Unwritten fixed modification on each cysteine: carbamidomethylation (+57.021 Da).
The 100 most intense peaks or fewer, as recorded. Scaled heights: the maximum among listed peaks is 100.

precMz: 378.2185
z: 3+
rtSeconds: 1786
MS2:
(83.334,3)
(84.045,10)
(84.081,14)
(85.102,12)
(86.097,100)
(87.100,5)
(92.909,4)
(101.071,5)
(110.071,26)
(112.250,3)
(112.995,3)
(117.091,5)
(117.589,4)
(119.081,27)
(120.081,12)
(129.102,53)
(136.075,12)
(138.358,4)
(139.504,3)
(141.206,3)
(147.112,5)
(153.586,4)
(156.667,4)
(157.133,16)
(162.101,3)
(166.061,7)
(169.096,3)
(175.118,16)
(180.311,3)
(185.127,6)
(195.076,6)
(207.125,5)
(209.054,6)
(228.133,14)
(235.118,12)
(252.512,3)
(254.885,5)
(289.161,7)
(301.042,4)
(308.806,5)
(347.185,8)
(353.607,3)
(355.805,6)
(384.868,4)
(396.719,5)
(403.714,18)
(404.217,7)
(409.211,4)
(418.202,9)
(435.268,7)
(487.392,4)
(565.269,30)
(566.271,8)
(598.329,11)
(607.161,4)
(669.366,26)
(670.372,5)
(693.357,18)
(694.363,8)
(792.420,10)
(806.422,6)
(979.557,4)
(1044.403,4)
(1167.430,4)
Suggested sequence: IAGVVKFEGGR 99%
Modifications: none
Chemical formula: C51H85N15O14
Bonds covered: 7 of 10
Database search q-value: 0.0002
Source protein: Large ribosomal subunit protein bL27 (rpmA, A0A0K2G8Y6)
Location: 63-73
Protein's organism: Nitrospira moscoviensis
Precursor neutral mass: 1131.634 Da
Order not shown by the fragments: I1-A2, G3-V4
Peak identities: 84.045 [imm(E-H2O)]; 84.081 [imm(K-NH3)]; 86.097 [imm(L/I)]; 87.100 [imm(L/I) 13C]; 120.081 [imm(F)]; 157.133 [a2]; 175.118 [y1]; 185.127 [b2]; 228.133 [AGV internal]; 289.161 [y3]; 347.185 [y6²⁺]; 396.719 [y7²⁺]; 418.202 [y4]; 565.269 [y5]; 566.271 [y5 13C]; 693.357 [y6]; 694.363 [y6 13C]
Likely interfering peptide: TQPHAYFLR/3 at m/z 378.20, with 435.268 [y3]; 598.329 [y4]; 669.366 [y5]; 806.422 [y6]

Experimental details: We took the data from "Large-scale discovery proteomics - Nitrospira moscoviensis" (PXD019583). Source species: Nitrospira moscoviensis. Sample details: run type: fraction series; strain: M-1; genome: NZ_CP011801.1; material: cells; medium: NOB mineral salts medium with nitrite; setting: membrane bioreactor, steady state; extract: soluble protein fraction, high pH reversed-phase fractionated; fraction: high pH fraction 5. The digesting enzyme was trypsin. Recorded on Q Exactive.